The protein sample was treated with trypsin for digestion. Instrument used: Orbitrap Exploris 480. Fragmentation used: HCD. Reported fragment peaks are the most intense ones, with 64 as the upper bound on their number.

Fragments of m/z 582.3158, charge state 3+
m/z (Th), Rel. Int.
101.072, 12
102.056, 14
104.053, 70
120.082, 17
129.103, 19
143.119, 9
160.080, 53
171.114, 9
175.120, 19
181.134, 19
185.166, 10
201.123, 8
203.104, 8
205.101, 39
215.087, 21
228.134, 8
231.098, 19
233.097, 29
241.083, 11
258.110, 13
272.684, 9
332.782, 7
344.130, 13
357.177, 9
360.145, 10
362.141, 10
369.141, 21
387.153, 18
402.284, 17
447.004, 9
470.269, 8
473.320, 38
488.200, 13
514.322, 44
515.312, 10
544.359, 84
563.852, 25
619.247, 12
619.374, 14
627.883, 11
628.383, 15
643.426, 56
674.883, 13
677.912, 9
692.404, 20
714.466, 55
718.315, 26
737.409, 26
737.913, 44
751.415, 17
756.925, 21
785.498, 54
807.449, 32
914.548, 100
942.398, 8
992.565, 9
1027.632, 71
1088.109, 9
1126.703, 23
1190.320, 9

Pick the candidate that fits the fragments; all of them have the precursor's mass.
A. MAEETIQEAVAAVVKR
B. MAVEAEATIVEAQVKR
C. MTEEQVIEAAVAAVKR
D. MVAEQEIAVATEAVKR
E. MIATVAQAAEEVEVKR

Which one? C, MTEEQVIEAAVAAVKR. Totals of matched b and y ions: 4 for A, 3 for B, 21 for C, 4 for D and 3 for E.

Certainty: 99%
Peaks accounted for: 101.07 = Q immonium; 102.06 = E immonium; 104.05 = M immonium; 143.12 = int AV-CO; 171.11 = int AV; 175.12 = y1; 203.10 = int TE-CO; 205.10 = a2; 215.09 = b2-H2O; 228.13 = int QV; 231.10 = int TE; 233.10 = b2; 258.11 = int EQ; 272.68 = y5^2; 344.13 = b3-H2O; 357.18 = int EQV; 360.15 = int TEE; 362.14 = b3; 369.14 = int EEQ-H2O; 387.15 = int EEQ; 402.28 = y3; 473.32 = y4; 488.20 = int TEEQ; 514.32 = y10^2; 544.36 = y5; 563.85 = y11^2; 619.25 = b5; 619.37 = y12-NH3^2; 627.88 = y12^2; 628.38 = y12^2+i; 643.43 = y6; 692.40 = y13^2; 714.47 = y7; 718.32 = b6; 756.93 = y14^2; 785.50 = y8; 807.45 = y15^2; 914.55 = y9; 1027.63 = y10; 1126.70 = y11